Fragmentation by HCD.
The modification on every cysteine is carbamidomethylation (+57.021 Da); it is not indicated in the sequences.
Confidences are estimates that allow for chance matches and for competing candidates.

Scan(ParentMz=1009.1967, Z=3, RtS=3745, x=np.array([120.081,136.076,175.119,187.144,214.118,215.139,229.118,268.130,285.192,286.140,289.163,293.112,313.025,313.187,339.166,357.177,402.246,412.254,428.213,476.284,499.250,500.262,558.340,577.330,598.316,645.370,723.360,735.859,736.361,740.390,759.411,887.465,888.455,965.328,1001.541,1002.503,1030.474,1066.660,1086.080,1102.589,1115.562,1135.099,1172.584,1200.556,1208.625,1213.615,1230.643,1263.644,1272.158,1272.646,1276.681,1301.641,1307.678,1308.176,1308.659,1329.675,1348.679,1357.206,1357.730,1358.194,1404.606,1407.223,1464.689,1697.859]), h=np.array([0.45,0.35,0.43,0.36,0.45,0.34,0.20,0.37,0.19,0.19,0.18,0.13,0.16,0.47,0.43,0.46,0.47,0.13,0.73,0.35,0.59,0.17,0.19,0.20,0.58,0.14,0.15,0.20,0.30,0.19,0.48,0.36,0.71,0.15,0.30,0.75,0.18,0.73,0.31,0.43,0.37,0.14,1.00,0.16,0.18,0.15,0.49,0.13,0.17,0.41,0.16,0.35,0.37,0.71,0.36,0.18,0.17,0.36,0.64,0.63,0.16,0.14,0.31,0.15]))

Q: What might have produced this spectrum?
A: AAAVVAEEDTELRDLLVQTLENSGVLNR
Confidence in the match: 0.99

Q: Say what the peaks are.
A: y8 (888.455); y23²⁺ 13C (1308.176); y11 (1230.643); y7 (759.411); b4 (313.187); y3 (402.246); internal LEN (357.177); b3 (214.118); y10 (1102.589); internal LEN-H2O (339.166); y1 (175.119); y23²⁺ (1307.678); y24²⁺ (1357.206); y9 (1001.541); b14²⁺ 13C (736.361); b14²⁺ (735.859); a4 (285.192); y5 (558.340); y2 (289.163); y22²⁺ (1272.158); y11-NH3 (1213.615); y6 (645.370); b5 (412.254); y22-NH3²⁺ (1263.644)

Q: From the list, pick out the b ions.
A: b3, b4, b5 and b14.

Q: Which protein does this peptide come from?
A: Centrosomal protein 43 (CEP43, O95684), residues 5 to 32.

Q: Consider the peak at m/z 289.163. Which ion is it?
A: The peak at m/z 289.163 belongs to y2, i.e. the last 2 residues (NR), charge 1+.